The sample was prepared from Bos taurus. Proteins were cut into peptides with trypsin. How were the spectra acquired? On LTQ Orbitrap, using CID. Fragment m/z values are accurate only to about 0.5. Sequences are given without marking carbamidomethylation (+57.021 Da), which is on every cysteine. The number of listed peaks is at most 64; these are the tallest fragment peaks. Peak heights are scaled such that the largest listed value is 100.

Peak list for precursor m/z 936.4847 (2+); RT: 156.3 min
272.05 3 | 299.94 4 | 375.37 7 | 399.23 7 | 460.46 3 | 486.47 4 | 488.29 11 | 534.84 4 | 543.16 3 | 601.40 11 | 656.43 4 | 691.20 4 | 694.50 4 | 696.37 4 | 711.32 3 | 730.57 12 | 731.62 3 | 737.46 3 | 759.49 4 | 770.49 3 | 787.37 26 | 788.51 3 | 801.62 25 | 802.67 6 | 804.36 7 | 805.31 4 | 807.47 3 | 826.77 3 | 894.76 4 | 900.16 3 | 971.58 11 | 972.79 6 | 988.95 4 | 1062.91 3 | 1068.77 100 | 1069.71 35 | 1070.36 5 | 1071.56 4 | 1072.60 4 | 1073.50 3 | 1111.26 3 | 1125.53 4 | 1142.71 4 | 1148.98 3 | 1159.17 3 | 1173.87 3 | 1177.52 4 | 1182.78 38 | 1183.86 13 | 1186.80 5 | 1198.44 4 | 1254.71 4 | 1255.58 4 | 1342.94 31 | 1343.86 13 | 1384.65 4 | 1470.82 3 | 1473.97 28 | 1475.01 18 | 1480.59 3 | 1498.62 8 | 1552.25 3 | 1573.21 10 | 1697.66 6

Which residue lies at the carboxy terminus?
It is arginine (R).

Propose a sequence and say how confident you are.
WLVMCNPGLAEIIAER [99%]

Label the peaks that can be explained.
1068.77 y10
1182.78 y11
1069.71 y10+i
1342.94 y12
1473.97 y13
787.37 b6-NH3 or y14^2
801.62 y7
1475.01 y13+i
1183.86 y11+i
1343.86 y12+i
730.57 y6
601.40 y5
971.58 y9
488.29 y4
1573.21 y14
804.36 b6
399.23 b3
375.37 y3
802.67 y7+i
486.47 y9^2
1254.71 b11-NH3
1384.65 b12
1125.53 b10-NH3
805.31 b6+i
1142.71 b10
731.62 y6+i
737.46 y13^2

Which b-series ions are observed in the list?
b3, b6, b10 and b12.

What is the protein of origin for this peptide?
Glycogen phosphorylase, muscle form (PYGM, P79334), residues 492 to 507.

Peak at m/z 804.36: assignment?
mz=804.36; ion=b6; description=the first 6 residues (WLVMCN), charge 1+

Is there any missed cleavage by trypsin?
None present.